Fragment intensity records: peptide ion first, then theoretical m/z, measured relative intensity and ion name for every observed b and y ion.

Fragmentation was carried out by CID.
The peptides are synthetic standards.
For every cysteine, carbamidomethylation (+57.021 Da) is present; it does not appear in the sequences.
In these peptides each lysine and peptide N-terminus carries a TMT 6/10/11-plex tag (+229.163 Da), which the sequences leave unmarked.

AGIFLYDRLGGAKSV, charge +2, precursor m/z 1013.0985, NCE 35
peak 301.207 8 b1
peak 358.229 29 b2
peak 471.313 58 b3
peak 508.824 34 y8(2+)
peak 562.376 11 y3
peak 618.381 71 b4
peak 633.413 5 y4
peak 639.874 3 b9(2+)
peak 690.435 13 y5
peak 696.896 5 b11(2+)
peak 704.411 8 y11(2+)
peak 731.465 63 b5
peak 732.414 18 b12(2+)
peak 747.456 34 y6
peak 777.946 8 y12(2+)
peak 834.488 5 y13(2+)
peak 860.540 34 y7
peak 862.998 16 y14(2+)
peak 894.529 39 b6
peak 911.043 100 b13(2+)
peak 954.559 76 b14(2+)
peak 1016.641 95 y8
peak 1131.668 21 y9
peak 1165.657 16 b8
peak 1278.741 11 b9
peak 1294.732 34 y10
peak 1335.762 8 b10
peak 1392.784 5 b11
peak 1407.816 24 y11
peak 1463.821 11 b12
peak 1554.884 32 y12
peak 1667.968 5 y13
peak 1724.990 16 y14

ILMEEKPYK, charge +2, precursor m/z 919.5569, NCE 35
peak 343.254 19 b1
peak 376.276 37 y1
peak 456.338 27 b2
peak 497.328 21 y4(2+)
peak 539.339 18 y2
peak 561.850 9 y5(2+)
peak 587.379 23 b3
peak 601.865 14 b6(2+)
peak 626.371 5 y6(2+)
peak 636.392 100 y3
peak 650.391 6 b7(2+)
peak 691.891 17 y7(2+)
peak 716.421 38 b4
peak 731.923 10 b8(2+)
peak 748.433 34 y8(2+)
peak 845.464 45 b5
peak 993.650 56 y4
peak 1122.692 27 y5
peak 1202.722 77 b6
peak 1251.735 25 y6
peak 1299.775 2 b7
peak 1382.775 28 y7
peak 1462.838 12 b8
peak 1495.859 32 y8

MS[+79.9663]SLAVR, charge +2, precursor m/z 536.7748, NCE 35
peak 175.119 46 y1
peak 229.658 9 y4(2+)
peak 273.174 2 y5(2+)
peak 274.187 34 y2
peak 345.224 45 y3
peak 356.673 1 y6(2+)
peak 361.211 14 b1
peak 458.309 24 y4
peak 528.209 44 b2
peak 545.341 100 y5
peak 615.241 10 b3
peak 712.339 5 y6
peak 728.325 29 b4
peak 799.362 45 b5
peak 898.431 47 b6

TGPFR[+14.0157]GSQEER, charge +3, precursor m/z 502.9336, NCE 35
peak 175.119 11 y1
peak 281.135 3 y4(2+)
peak 304.162 36 y2
peak 331.218 2 b1
peak 388.239 6 b2
peak 401.742 8 b5(2+)
peak 430.253 4 b6(2+)
peak 433.204 3 y3
peak 438.220 4 y7(2+)
peak 473.769 9 b7(2+)
peak 485.292 16 b3
peak 537.798 7 b8(2+)
peak 560.281 2 y9(2+)
peak 561.263 2 y4
peak 588.791 30 y10(2+)
peak 602.320 100 b9(2+)
peak 632.361 11 b4
peak 648.295 3 y5
peak 666.841 33 b10(2+)
peak 705.316 10 y6

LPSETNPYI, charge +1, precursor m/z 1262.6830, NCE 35
peak 392.218 2 y3
peak 506.261 1 y4
peak 527.339 3 b3
peak 656.382 19 b4
peak 757.429 18 b5
peak 871.472 100 b6
peak 920.436 56 y8
peak 968.525 9 b7
peak 1131.588 36 b8

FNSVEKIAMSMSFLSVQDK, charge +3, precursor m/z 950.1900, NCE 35
peak 310.184 1 y3(2+)
peak 376.276 81 y1
peak 377.239 24 b1
peak 459.777 5 y6(2+)
peak 491.282 26 b2
peak 576.827 16 y8(2+)
peak 578.314 5 b3
peak 582.345 18 b6(2+)
peak 619.361 47 y3
peak 638.887 26 b7(2+)
peak 642.347 4 y9(2+)
peak 674.405 45 b8(2+)
peak 677.382 12 b4
peak 685.863 12 y10(2+)
peak 718.430 34 y4
peak 739.926 58 b9(2+)
peak 751.383 5 y11(2+)
peak 783.442 46 b10(2+)
peak 786.902 12 y12(2+)
peak 805.462 85 y5
peak 806.425 43 b5
peak 843.444 5 y13(2+)
peak 848.962 51 b11(2+)
peak 892.478 55 b12(2+)
peak 918.546 100 y6
peak 966.012 39 b13(2+)
peak 1022.554 46 b14(2+)
peak 1065.614 46 y7
peak 1086.594 14 y15(2+)
peak 1115.604 26 b16(2+)
peak 1136.128 9 y16(2+)
peak 1152.646 38 y8
peak 1163.682 7 b6
peak 1179.644 47 y17(2+)
peak 1236.666 5 y18(2+)
peak 1237.147 88 b18(2+)
peak 1276.767 5 b7
peak 1283.687 14 y9
peak 1347.804 95 b8
peak 1370.719 16 y10
peak 1478.844 5 b9
peak 1501.759 14 y11
peak 1565.876 3 b10
peak 1572.796 14 y12
peak 1685.880 3 y13
peak 1696.917 3 b11
peak 1783.949 1 b12